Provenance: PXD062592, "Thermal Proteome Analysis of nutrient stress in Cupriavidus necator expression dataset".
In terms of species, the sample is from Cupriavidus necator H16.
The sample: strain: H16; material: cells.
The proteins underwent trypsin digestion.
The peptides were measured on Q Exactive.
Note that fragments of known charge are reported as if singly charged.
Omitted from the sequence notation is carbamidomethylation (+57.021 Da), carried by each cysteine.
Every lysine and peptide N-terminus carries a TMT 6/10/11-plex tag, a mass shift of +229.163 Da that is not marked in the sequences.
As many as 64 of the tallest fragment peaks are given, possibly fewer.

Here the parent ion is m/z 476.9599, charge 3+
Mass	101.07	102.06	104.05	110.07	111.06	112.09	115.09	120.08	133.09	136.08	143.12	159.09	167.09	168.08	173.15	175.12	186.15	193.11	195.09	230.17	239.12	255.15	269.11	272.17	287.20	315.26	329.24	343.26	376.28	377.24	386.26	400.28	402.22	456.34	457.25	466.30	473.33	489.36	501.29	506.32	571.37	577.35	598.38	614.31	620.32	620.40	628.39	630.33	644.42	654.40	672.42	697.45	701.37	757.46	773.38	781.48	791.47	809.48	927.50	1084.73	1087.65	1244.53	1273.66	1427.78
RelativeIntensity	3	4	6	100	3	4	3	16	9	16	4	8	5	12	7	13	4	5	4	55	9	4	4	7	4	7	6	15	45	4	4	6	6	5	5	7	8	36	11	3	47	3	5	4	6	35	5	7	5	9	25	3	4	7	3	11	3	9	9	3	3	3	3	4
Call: ILDTHMLK, firm
Modifications: only the fixed ones | Chemical formula: C59[13C]8H115N13[15N]2O16S | Calculated mass: 1427.8576 Da | Explained intensity: 63% | Cleavages seen: 7 of 7 | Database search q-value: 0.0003 | Measured neutral mass: 1427.858 Da
Marked peaks: 376.28 -> y1 | 489.36 -> y2 | 620.40 -> y3 | 757.46 -> y4 | 343.26 -> b1 | 456.34 -> b2 | 571.37 -> b3 | 672.42 -> b4 | 809.48 -> b5 | 654.40 -> b4-H2O | 791.47 -> b5-H2O | 315.26 -> a1 | 644.42 -> a4 | 781.48 -> a5 | 239.12 -> TH internal | 269.11 -> HM internal | 104.05 -> M immonium | 110.07 -> H immonium | 230.17 -> cleaved tag